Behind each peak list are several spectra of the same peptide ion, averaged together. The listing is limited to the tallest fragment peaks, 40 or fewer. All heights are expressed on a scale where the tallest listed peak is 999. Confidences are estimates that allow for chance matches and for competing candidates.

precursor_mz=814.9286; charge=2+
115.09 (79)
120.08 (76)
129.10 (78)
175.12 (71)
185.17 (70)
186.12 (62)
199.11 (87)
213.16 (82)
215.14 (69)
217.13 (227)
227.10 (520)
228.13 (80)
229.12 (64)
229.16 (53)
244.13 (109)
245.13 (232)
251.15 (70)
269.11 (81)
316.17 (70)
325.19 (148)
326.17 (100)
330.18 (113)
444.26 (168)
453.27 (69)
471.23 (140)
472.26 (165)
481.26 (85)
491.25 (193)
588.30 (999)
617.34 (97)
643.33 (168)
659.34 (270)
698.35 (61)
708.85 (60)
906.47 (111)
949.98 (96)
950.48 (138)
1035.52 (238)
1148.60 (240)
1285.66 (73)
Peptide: VLMHLETELMGTVR
ID confidence: 0.90
Modified residues: none; Stretches of unproven order: V1-L2, T7-V13
Interpreted peaks: 175.12 = y1 | 185.17 = a2 | 213.16 = b2 | 453.27 = a4 | 481.26 = b4 | 643.33 = y11²⁺ | 708.85 = y12²⁺ | 906.47 = y8 | 1035.52 = y9 | 1148.60 = y10 | 1285.66 = y11

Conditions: This one is from Escherichia coli. The method of fragmentation was HCD.